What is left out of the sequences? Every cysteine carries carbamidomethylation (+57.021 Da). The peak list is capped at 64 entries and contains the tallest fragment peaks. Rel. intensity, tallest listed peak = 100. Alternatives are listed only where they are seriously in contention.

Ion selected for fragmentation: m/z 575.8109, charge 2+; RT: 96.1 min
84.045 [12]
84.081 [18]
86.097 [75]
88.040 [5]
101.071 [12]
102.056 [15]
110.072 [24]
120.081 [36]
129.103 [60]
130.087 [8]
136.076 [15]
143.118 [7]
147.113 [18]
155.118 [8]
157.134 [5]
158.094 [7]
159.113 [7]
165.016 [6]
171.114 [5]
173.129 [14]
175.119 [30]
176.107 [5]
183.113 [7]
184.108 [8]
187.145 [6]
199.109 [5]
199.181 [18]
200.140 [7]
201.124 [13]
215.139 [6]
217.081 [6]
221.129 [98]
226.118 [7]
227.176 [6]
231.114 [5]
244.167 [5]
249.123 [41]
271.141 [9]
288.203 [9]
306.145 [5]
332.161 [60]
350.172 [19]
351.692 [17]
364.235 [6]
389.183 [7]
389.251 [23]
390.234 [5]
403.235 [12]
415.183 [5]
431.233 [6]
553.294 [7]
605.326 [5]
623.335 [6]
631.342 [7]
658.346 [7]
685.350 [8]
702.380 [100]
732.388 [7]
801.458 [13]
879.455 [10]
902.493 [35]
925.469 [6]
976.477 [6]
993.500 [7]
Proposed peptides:
#1 TFTVPTDTLR | 99%
Modifications: none
Chemical formula: C51H83N13O17
Theoretical neutral mass: 1149.6030 Da
Mass error: +3.7 ppm
Intensity explained: 62%
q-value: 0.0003
Protein match: Uncharacterized protein (B0379.1, Q9XU45)
Residues: 141-150
Protein's organism: Caenorhabditis elegans
Matched peaks: immonium L/I = 86.10 | immonium D = 88.04 | immonium F = 120.08 | y1-NH3 = 158.09 | internal PT-CO = 171.11 | internal TV-CO = 173.13 | y1 = 175.12 | internal TV-H2O = 183.11 | internal TL-CO = 187.15 | internal PT = 199.11 | internal TV = 201.12 | internal TL = 215.14 | internal TD = 217.08 | a2 = 221.13 | b2-H2O = 231.11 | b2 = 249.12 | y2 = 288.20 | b3-H2O = 332.16 | b3 = 350.17 | y6++ = 351.69 | y3 = 389.25 | internal PTDT = 415.18 | b4-H2O = 431.23 | y5 = 605.33 | y6-NH3 = 685.35 | y6 = 702.38 | y8 = 902.49

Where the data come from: The study covers Caenorhabditis elegans and Homo sapiens. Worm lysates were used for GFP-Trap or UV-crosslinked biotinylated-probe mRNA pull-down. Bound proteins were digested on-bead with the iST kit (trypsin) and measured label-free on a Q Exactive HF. Digestion was done with trypsin. The peptide ions were fragmented by HCD; the mass spectrometer was Q Exactive HF.